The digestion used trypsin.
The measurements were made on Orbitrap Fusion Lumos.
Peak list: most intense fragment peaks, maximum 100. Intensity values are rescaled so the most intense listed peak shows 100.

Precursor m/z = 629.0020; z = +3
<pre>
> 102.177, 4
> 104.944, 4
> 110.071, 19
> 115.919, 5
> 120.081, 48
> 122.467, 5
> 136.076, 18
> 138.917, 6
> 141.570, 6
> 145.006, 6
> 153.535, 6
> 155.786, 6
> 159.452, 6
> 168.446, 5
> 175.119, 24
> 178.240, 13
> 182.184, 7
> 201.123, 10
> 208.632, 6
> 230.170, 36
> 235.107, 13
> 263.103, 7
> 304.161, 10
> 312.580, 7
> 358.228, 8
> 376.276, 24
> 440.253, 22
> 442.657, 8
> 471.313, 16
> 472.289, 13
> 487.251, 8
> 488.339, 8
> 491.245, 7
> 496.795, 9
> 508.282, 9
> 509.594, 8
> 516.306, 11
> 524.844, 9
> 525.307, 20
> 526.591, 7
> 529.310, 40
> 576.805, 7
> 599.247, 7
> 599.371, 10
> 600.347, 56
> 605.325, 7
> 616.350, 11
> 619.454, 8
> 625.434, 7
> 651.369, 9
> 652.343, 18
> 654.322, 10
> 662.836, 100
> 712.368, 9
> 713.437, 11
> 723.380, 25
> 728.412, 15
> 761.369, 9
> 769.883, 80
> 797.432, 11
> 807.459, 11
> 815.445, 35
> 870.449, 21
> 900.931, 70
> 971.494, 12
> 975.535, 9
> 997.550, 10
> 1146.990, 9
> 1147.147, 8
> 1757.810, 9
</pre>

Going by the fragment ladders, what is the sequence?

The precursor at m/z 629.0020 with charge 3+ has a neutral mass of 1883.984 Da.

y series, read from the C-terminus, beginning at water plus a proton (19.018):
y1 175.119: +156.101 = R
y? 652.343: +477.224 = a gap, not read here
y? 723.380: +71.037 = A
y? 870.449: +147.069 = F
y? 971.494: +101.045 = T
How far from the last y ion to MH+? 913.50 = a gap, not read here

The b ladder begins at 1.007 (a proton) and is read from the N-terminus:
b1 358.228: +357.221 = Q with the terminal +229.16
b2 471.313: +113.085 = L/I
b3 599.371: +128.058 = Q
b4 728.412: +129.041 = E
b5 815.445: +87.033 = S

Joining the ladders at b 815.445 and y 971.494: 99.06 = V

Reading, N- to C-terminus: [TMT6plex]-QLQESVTFA[gap 477.224]R (unresolved stretches are given as masses). L stands for leucine or isoleucine, which have the same mass.

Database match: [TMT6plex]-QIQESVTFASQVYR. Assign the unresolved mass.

- SQVY: calculated 477.222, observed 477.224
Whole peptide: calculated 1883.994 Da, measured 1883.984.

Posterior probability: 0.90
Peak annotations:
175.119 → y1 +R
652.343 → y5
723.380 → y6 +A
870.449 → y7 +F
971.494 → y8 +T
358.228 → b1 +[TMT6plex]-Q
471.313 → b2 +I
599.371 → b3 +Q
728.412 → b4 +E
815.445 → b5 +S
797.432 → b5-18
997.550 → b7-18
120.081 → imm. F
136.076 → imm. Y
230.170 → tag ion